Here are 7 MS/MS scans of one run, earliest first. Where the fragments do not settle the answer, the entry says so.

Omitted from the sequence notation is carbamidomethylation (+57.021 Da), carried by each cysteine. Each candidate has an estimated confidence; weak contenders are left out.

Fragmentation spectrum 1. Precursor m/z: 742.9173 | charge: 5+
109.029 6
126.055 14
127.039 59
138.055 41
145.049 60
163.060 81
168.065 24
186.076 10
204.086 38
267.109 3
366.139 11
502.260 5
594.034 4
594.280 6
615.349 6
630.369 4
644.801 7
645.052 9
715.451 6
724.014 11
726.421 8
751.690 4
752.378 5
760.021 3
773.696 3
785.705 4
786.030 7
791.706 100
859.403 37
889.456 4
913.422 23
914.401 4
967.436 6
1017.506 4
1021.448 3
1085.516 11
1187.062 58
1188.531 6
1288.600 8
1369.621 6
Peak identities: no assignments
Candidates: no peptide assigned

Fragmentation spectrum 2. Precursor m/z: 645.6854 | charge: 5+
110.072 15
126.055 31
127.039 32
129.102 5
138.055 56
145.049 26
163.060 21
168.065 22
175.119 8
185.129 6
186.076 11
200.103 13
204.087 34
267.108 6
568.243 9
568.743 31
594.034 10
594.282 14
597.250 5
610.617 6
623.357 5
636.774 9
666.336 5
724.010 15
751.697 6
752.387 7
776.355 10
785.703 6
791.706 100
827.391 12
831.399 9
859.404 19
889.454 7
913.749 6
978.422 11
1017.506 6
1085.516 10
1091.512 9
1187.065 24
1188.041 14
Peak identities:
110.072	immonium H
138.055	oxonium HexNAc fragment
168.065	oxonium HexNAc-2H2O
175.119	y1
186.076	oxonium HexNAc-H2O
204.087	oxonium HexNAc
267.108	b2
568.743	b10-NH3++
594.034	Y1++++
594.282	Y1++++ 13C
623.357	y5
666.336	y11++
724.010	Y0+++
752.387	y6
791.706	Y1+++
859.404	Y2+++
889.454	y7
1017.506	y8
1085.516	Y0++
1187.065	Y1++
Candidates:
* HEN(+1054.37)NTKDNSIQHEFSLTR | high

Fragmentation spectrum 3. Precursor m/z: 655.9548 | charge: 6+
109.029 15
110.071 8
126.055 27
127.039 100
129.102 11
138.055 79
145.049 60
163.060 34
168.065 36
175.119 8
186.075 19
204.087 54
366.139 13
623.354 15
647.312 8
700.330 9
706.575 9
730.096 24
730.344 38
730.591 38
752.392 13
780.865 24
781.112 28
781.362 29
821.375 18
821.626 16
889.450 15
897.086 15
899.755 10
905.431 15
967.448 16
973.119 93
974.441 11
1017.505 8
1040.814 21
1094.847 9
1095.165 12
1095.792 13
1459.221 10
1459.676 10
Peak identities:
110.071	immonium H
138.055	oxonium HexNAc fragment
168.065	oxonium HexNAc-2H2O
175.119	y1
186.075	oxonium HexNAc-H2O
204.087	oxonium HexNAc
366.139	oxonium HexHexNAc
623.354	y5
730.096	Y1++++
730.344	Y1++++ 13C
730.591	Y1++++ 13C2
752.392	y6
780.865	Y2++++
781.112	Y2++++ 13C
781.362	Y2++++ 13C2
821.375	Y3++++
821.626	Y3++++ 13C
889.450	y7
905.431	Y0+++
973.119	Y1+++
1017.505	y8
1040.814	Y2+++
1094.847	Y3+++
Candidates:
* LDCRHEN(+1216.42)NTKDNSIQHEFSLTR | high

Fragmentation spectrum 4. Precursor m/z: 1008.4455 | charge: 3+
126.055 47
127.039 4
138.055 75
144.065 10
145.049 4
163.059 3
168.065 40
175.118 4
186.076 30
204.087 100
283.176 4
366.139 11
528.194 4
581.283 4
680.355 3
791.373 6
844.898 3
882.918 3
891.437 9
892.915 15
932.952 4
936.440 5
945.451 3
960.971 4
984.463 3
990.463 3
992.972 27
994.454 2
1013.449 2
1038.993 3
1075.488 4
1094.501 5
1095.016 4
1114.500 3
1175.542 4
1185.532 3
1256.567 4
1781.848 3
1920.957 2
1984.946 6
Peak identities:
138.055	oxonium HexNAc fragment
144.065	oxonium HexNAc fragment
168.065	oxonium HexNAc-2H2O
175.118	y1
186.076	oxonium HexNAc-H2O
204.087	oxonium HexNAc
283.176	int(PGK)
366.139	oxonium HexHexNAc
528.194	oxonium Hex2HexNAc
581.283	y4
680.355	y5
791.373	y14++
891.437	Y0++
992.972	Y1++
1013.449	y8
1094.501	Y2++
1114.500	y9
1175.542	Y3++
1185.532	y10
1256.567	Y4++
1781.848	Y0
1984.946	Y1
Candidates:
* ISPGKNATGM(+15.99)EVGWYR carrying about 1241 Da of N-glycan of unsettled composition | high

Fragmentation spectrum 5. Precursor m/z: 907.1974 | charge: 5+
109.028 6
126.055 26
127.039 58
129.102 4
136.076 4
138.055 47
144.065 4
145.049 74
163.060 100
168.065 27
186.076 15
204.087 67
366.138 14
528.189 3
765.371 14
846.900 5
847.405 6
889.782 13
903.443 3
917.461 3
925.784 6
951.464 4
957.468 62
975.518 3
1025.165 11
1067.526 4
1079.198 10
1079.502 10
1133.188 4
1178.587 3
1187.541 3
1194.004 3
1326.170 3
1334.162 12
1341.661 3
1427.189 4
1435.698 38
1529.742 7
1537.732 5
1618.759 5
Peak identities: no assignments
Candidates: unidentified

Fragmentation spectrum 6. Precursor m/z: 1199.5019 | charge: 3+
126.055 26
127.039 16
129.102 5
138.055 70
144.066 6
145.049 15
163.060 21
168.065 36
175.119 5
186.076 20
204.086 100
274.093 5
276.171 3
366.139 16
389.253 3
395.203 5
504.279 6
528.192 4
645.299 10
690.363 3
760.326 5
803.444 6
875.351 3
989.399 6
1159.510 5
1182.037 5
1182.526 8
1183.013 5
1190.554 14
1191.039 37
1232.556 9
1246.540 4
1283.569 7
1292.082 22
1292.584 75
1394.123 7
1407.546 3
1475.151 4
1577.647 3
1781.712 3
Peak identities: no assignments
Candidates: unknown

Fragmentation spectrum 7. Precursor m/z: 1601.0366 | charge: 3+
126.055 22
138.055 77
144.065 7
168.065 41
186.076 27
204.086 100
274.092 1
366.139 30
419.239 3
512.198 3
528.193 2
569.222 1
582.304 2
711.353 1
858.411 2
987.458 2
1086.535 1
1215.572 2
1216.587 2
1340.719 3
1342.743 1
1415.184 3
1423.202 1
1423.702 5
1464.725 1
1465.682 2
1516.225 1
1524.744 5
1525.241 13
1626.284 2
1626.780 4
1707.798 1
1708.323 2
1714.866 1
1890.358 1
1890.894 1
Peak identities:
138.055	oxonium HexNAc fragment
144.065	oxonium HexNAc fragment
168.065	oxonium HexNAc-2H2O
186.076	oxonium HexNAc-H2O
204.086	oxonium HexNAc
366.139	oxonium HexHexNAc
419.239	y3
512.198	oxonium HexHexNAcFuc
528.193	oxonium Hex2HexNAc
569.222	int(EFEY)
582.304	y4
711.353	y5
858.411	y6
987.458	y7
1086.535	y8
1215.572	y9
1423.202	Y0++
1524.744	Y1++
1525.241	Y1++ 13C
1626.284	Y2++
1626.780	Y2++ 13C
Candidates:
* LSVECANKTESALNIEVEFEYPFR carrying about 1956 Da of N-glycan of unsettled composition | high

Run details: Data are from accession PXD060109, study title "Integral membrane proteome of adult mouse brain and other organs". The sample material stems from Mus musculus. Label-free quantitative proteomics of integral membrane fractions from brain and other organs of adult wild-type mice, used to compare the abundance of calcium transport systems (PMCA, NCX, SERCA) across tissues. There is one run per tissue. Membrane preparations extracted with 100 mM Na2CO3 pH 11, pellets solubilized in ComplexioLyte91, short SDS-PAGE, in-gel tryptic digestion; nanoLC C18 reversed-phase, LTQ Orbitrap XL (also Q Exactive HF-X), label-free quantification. The sample: genotype: wild type; material: forebrain; extract: integral membrane fraction (carbonate-extracted); time: adult. The proteins had been digested by trypsin.